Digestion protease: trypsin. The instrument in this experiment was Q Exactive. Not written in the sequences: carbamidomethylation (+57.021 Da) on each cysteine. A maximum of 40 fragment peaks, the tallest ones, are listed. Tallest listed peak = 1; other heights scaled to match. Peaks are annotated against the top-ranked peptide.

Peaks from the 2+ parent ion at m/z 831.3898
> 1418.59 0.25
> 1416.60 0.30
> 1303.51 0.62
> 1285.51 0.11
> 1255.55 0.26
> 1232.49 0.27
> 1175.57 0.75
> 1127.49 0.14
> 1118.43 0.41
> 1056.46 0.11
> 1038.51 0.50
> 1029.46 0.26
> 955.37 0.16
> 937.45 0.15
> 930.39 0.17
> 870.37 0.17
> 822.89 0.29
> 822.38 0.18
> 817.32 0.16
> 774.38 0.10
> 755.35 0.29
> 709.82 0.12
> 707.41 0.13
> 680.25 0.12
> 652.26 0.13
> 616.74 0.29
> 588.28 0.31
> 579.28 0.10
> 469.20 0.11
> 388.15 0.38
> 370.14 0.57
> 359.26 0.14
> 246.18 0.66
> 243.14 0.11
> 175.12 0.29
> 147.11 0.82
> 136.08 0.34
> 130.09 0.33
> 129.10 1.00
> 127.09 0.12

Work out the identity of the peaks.
y1 (147.11), y2 (246.18), y3 (359.26), y6 (707.41), y8 (937.45), y9 (1038.51), y10 (1175.57), y10^2 (588.28), b4 (388.15), b9 (955.37), b10 (1118.43), b11 (1232.49), b11^2 (616.74), b12 (1303.51), b12^2 (652.26), b13 (1416.60), y1-H2O (129.10), y1-NH3 (130.09), y10-H2O^2 (579.28), b4-H2O (370.14), b5-H2O (469.20), b12-H2O (1285.51), precursor-H2O^2 (822.38), precursor-NH3^2 (822.89), Y immonium (136.08)

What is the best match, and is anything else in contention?
DGNTVHTDDYNALVK, probability 0.99

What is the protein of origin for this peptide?
RRM domain-containing protein (DPMN_042834, A0A9D4HZ43), residues 17 to 31.

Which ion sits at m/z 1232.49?
m/z 1232.49 corresponds to b11, i.e. the first 11 residues (DGNTVHTDDYN), charge 1+.

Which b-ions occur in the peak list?
b4, b9, b10, b11, b12 and b13.